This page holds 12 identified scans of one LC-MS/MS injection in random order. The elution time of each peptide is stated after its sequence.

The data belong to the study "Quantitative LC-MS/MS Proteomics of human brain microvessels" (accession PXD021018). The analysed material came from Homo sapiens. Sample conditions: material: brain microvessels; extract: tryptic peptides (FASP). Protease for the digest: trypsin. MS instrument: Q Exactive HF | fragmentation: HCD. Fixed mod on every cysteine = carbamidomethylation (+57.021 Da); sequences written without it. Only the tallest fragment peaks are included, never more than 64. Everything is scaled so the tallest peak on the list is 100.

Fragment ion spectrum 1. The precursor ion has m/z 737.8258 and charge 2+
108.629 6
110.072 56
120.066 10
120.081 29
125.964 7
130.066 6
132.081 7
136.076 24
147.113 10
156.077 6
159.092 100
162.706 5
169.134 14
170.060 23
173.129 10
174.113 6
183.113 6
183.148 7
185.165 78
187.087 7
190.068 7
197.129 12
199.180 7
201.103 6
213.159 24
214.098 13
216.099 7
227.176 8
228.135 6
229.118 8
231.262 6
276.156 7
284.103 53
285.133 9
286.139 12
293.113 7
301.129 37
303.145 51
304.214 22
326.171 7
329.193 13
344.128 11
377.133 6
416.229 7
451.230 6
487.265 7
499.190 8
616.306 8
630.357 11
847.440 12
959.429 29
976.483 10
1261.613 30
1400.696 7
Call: WNNTPMDEALHF (prob. 99%)
Interpreted peaks: 110.072 [imm(H)], 120.081 [imm(F)], 159.092 [imm(W)], 216.099 [internal NT], 284.103 [b2-NH3], 285.133 [y2-H2O], 301.129 [b2], 303.145 [y2], 344.128 [internal PMD], 416.229 [y3], 451.230 [internal EALH], 487.265 [y4], 499.190 [b4-NH3], 616.306 [y5], 959.429 [y8]
Eluted at 139.9 min

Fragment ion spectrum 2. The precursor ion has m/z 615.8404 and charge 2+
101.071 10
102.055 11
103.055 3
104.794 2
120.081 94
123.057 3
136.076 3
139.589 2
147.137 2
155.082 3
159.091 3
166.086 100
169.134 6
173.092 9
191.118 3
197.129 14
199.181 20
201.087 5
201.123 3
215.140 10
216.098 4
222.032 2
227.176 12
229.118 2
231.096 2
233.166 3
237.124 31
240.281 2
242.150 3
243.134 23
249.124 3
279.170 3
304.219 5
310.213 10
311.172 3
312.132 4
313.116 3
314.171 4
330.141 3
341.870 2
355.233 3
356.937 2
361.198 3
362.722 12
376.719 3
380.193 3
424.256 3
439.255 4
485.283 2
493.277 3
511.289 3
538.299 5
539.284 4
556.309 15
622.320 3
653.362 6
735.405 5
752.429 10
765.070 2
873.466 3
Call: LLQSNPVLEAF (prob. 99%)
Interpreted peaks: 101.071 [imm(Q)], 102.055 [imm(E)], 120.081 [imm(F)], 166.086 [y1], 169.134 [internal PV-CO], 173.092 [internal EA-CO], 197.129 [internal PV], 199.181 [a2], 201.087 [internal EA], 215.140 [internal LE-CO], 216.098 [internal QS], 227.176 [b2], 237.124 [y2], 242.150 [internal LQ], 243.134 [internal LE], 310.213 [internal PVL], 311.172 [internal NPV], 312.132 [internal QSN-H2O], 314.171 [internal LEA], 330.141 [internal QSN], 355.233 [b3], 424.256 [b4-H2O], 439.255 [internal PVLE], 538.299 [b5-H2O], 539.284 [b5-NH3], 556.309 [b5], 653.362 [b6], 735.405 [b7-NH3], 752.429 [b7]
Eluted at 154.0 min

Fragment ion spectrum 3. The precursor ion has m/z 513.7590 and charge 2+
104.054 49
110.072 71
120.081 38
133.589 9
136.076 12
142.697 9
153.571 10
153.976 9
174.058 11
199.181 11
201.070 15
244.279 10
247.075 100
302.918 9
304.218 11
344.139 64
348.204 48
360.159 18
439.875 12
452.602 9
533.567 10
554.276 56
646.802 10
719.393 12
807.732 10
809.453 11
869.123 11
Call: MDLLPLHMG (prob. 98%)
Interpreted peaks: 104.054 [imm(M)], 110.072 [imm(H)], 247.075 [b2], 344.139 [y3], 348.204 [internal PLH], 360.159 [b3], 554.276 [y5]
Eluted at 135.8 min

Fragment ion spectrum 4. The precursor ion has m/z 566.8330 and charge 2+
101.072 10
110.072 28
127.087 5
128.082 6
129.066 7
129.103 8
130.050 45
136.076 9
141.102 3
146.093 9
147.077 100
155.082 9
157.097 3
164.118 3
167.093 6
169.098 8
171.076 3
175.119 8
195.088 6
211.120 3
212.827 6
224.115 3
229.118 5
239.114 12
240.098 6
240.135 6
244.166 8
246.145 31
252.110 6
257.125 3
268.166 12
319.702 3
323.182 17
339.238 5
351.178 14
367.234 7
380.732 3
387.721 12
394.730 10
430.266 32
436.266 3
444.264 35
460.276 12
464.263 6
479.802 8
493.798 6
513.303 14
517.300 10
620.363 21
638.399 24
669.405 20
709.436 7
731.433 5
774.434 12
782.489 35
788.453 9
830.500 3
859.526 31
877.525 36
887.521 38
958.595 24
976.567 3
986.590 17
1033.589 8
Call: VGGHLRPGIVQ (prob. 99%)
Interpreted peaks: 101.072 [imm(Q)], 110.072 [imm(H)], 127.087 [internal PG-CO], 129.066 [y1-H2O], 129.103 [a2], 130.050 [y1-NH3], 147.077 [y1], 155.082 [internal PG], 157.097 [b2], 167.093 [internal GH-CO], 195.088 [internal GH], 229.118 [y2-NH3], 246.145 [y2], 252.110 [internal GGH], 268.166 [internal PGI], 323.182 [a4], 351.178 [b4], 367.234 [internal PGIV], 387.721 [b8^2], 436.266 [a5], 444.264 [b9^2], 460.276 [y8^2], 464.263 [b5], 493.798 [b10^2], 513.303 [y5], 517.300 [y10^2], 620.363 [b6], 669.405 [y6], 774.434 [b8], 782.489 [y7], 859.526 [a9], 887.521 [b9], 958.595 [a10], 976.567 [y9], 986.590 [b10], 1033.589 [y10]
Eluted at 20.9 min

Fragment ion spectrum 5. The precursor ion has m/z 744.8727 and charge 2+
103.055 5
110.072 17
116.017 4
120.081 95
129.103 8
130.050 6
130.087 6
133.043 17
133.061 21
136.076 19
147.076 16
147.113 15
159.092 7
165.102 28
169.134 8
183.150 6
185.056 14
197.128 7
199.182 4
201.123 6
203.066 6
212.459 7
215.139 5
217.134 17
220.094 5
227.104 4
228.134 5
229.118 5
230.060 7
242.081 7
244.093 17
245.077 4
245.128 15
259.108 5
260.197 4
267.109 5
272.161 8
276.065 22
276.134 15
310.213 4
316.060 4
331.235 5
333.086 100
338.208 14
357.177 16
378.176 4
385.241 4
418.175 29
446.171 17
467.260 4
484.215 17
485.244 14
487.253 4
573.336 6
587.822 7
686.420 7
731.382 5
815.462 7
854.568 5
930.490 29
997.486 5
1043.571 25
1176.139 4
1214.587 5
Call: CDGLIDELNQALK (prob. 99%)
Interpreted peaks: 129.103 [y1-H2O], 130.087 [y1-NH3], 133.043 [a1], 147.113 [y1], 260.197 [y2], 276.065 [b2], 331.235 [y3], 333.086 [b3], 357.177 [internal ELN], 418.175 [a4], 446.171 [b4], 573.336 [y5], 686.420 [y6], 815.462 [y7], 930.490 [y8], 1043.571 [y9]
Eluted at 150.2 min

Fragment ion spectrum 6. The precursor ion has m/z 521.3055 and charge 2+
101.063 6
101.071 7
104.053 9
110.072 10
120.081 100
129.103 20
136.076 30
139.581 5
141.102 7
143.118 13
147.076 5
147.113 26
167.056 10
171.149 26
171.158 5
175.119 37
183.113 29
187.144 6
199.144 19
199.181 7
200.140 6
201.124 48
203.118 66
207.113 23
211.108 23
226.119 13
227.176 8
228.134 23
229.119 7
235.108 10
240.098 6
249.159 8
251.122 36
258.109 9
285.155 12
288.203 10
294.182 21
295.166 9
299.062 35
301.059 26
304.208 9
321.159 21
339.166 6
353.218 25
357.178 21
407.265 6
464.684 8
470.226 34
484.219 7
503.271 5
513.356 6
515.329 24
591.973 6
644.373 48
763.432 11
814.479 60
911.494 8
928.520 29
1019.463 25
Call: LNGLENILR (prob. 99%)
Interpreted peaks: 175.119 [y1], 200.140 [a2], 211.108 [b2-NH3], 228.134 [b2], 285.155 [b3], 288.203 [y2], 339.166 [internal LEN-H2O], 357.178 [internal LEN], 515.329 [y4], 644.373 [y5], 814.479 [y7], 911.494 [y8-NH3], 928.520 [y8]
Eluted at 90.9 min

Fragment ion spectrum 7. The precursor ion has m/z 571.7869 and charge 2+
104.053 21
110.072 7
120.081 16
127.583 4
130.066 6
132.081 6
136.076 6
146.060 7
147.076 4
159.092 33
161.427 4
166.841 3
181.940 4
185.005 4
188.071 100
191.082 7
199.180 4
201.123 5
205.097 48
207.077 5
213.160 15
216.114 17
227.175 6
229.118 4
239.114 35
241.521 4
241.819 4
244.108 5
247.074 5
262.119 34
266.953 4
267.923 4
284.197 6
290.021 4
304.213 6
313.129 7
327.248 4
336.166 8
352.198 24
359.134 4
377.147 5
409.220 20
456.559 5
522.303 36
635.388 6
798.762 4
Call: THLGLIMDGW (prob. 99%)
Interpreted peaks: 104.053 [imm(M)], 110.072 [imm(H)], 159.092 [imm(W)], 199.180 [internal LI-CO], 205.097 [y1], 227.175 [internal LI], 239.114 [b2], 244.108 [y2-H2O], 247.074 [internal MD], 262.119 [y2], 284.197 [internal LGL], 352.198 [b3], 359.134 [y3-H2O], 377.147 [y3], 409.220 [b4], 522.303 [b5], 635.388 [b6]
Eluted at 146.8 min

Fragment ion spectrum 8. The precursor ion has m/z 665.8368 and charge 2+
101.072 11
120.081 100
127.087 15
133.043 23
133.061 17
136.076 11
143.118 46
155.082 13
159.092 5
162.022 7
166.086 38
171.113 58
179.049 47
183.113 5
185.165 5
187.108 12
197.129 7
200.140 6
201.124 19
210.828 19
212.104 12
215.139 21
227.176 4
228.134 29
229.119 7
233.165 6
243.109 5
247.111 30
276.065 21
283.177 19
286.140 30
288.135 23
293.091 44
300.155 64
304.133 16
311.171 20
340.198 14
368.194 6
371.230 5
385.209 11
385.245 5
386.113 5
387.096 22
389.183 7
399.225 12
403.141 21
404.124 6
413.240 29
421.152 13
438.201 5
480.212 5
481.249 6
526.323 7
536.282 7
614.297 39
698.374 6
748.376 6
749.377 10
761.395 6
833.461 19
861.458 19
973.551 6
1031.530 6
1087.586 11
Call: AVELLGDIVQNC (prob. 99%)
Interpreted peaks: 101.072 [imm(Q)], 133.043 [imm(C(cam))], 143.118 [a2], 171.113 [b2], 179.049 [y1], 276.065 [y2-NH3], 286.140 [internal LGD], 293.091 [y2], 300.155 [b3], 385.209 [internal GDIV], 385.245 [a4], 399.225 [internal LLGD], 403.141 [y3-H2O], 404.124 [y3-NH3], 413.240 [b4], 421.152 [y3], 526.323 [b5], 698.374 [b7], 1031.530 [y9]
Eluted at 146.5 min

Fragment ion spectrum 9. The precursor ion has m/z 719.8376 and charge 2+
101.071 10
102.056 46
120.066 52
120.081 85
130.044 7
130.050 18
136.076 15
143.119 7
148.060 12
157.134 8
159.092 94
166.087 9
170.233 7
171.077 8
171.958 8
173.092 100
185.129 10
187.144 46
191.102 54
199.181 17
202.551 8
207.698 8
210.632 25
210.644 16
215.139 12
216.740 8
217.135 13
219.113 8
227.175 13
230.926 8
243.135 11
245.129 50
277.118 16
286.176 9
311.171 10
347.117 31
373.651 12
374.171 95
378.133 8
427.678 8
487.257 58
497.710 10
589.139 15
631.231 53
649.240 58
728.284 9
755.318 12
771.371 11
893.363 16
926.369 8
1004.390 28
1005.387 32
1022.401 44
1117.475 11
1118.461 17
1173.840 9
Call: WCSNTPFELIAT (prob. 99%)
Interpreted peaks: 102.056 [y1-H2O], 120.066 [y1], 120.081 [imm(F)], 157.134 [internal IA-CO], 159.092 [imm(W)], 173.092 [y2-H2O], 185.129 [internal IA], 191.102 [y2], 199.181 [internal LI-CO], 215.139 [internal EL-CO], 217.135 [internal PF-CO], 227.175 [internal LI], 243.135 [internal EL], 245.129 [internal PF], 277.118 [internal FE], 286.176 [y3-H2O], 347.117 [b2], 374.171 [internal PFE], 487.257 [internal PFEL], 631.231 [b5-H2O], 649.240 [b5], 728.284 [b6-H2O], 893.363 [b7], 1004.390 [b8-H2O], 1005.387 [b8-NH3], 1022.401 [b8], 1117.475 [b9-H2O], 1118.461 [b9-NH3]
Eluted at 159.8 min

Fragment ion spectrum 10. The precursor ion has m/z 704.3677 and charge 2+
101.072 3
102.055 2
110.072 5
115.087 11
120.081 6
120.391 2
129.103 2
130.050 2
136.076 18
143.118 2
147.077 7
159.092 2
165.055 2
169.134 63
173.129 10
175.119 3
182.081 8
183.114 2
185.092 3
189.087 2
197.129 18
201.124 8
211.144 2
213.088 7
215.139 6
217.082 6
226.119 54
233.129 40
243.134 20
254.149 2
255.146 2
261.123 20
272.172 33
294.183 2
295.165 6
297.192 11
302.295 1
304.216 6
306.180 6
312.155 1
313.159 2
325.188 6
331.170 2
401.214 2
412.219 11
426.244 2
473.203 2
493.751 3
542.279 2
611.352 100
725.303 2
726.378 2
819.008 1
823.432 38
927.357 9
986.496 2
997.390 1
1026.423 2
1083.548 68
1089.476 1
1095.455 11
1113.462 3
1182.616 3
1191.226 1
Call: GAPVPYPDPLEPR (prob. 99%)
Interpreted peaks: 101.072 [a2], 102.055 [imm(E)], 136.076 [imm(Y)], 169.134 [internal PV-CO], 175.119 [y1], 185.092 [internal PD-CO], 197.129 [internal PV], 211.144 [internal PL], 213.088 [internal PD], 215.139 [internal LE-CO], 226.119 [b3], 233.129 [internal PY-CO], 243.134 [internal LE], 255.146 [y2-NH3], 261.123 [internal PY], 272.172 [y2], 294.183 [internal PVP], 297.192 [a4], 325.188 [b4], 401.214 [y3], 412.219 [y7^2], 473.203 [internal PYPD], 493.751 [y8^2], 542.279 [y9^2], 611.352 [y5], 726.378 [y6], 823.432 [y7], 986.496 [y8], 1083.548 [y9], 1182.616 [y10]
Eluted at 90.2 min

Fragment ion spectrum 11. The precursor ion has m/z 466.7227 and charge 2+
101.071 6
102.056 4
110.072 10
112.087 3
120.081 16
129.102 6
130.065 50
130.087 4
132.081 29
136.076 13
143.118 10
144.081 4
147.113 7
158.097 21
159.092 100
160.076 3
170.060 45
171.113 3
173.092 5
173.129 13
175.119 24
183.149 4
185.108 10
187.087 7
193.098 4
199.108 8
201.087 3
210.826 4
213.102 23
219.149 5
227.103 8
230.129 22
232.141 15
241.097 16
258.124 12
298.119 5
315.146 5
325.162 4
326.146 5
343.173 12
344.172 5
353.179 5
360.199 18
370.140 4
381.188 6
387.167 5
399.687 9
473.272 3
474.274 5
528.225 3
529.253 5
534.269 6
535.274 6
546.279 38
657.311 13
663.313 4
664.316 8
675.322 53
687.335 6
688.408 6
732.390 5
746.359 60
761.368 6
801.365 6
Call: WAEWQGR (prob. 99%)
Interpreted peaks: 101.071 [imm(Q)], 102.056 [imm(E)], 112.087 [imm(R-NH3)], 159.092 [imm(W)], 173.092 [internal AE-CO], 175.119 [y1], 201.087 [internal AE], 230.129 [a2], 232.141 [y2], 258.124 [b2], 315.146 [internal WQ], 343.173 [y3-NH3], 360.199 [y3], 387.167 [b3], 529.253 [y4-NH3], 546.279 [y4], 657.311 [y5-H2O], 675.322 [y5], 746.359 [y6]
Eluted at 33.9 min

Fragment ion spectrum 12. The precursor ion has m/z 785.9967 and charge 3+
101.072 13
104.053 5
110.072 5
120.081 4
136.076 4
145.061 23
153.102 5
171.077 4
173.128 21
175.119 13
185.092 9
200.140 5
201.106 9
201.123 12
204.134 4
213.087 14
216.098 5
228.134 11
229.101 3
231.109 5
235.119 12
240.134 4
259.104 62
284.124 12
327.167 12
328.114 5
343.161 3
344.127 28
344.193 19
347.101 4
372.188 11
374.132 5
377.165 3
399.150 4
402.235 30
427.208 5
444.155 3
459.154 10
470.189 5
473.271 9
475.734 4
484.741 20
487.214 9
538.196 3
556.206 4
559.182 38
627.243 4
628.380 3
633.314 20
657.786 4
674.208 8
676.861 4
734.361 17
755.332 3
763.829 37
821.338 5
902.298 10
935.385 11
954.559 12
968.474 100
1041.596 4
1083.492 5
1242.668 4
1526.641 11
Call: SGNIDPMDPDACDPHTGQCLR (prob. 99%)
Interpreted peaks: 101.072 [imm(Q)], 104.053 [imm(M)], 110.072 [imm(H)], 145.061 [b2], 175.119 [y1], 185.092 [internal DP-CO], 200.140 [internal NI-CO], 201.106 [internal PM-CO], 213.087 [internal DP], 228.134 [internal NI], 229.101 [internal PM], 231.109 [a3], 235.119 [internal PH], 259.104 [b3], 284.124 [internal PDA], 328.114 [internal DPD], 343.161 [internal NID], 344.127 [internal DPM], 344.193 [a4], 347.101 [internal DAC], 372.188 [b4], 399.150 [internal DPDA], 427.208 [y7-H2O^2], 444.155 [internal PDAC], 459.154 [internal DPMD], 470.189 [b5-NH3], 475.734 [y8-H2O^2], 484.741 [y8^2], 487.214 [b5], 556.206 [internal PMDPD], 559.182 [internal PDACD], 627.243 [internal PMDPDA], 633.314 [y5], 657.786 [y11^2], 734.361 [y6], 763.829 [y13^2], 821.338 [y14^2], 935.385 [y16^2], 968.474 [y8], 1083.492 [y9], 1526.641 [y13]
Eluted at 58.1 min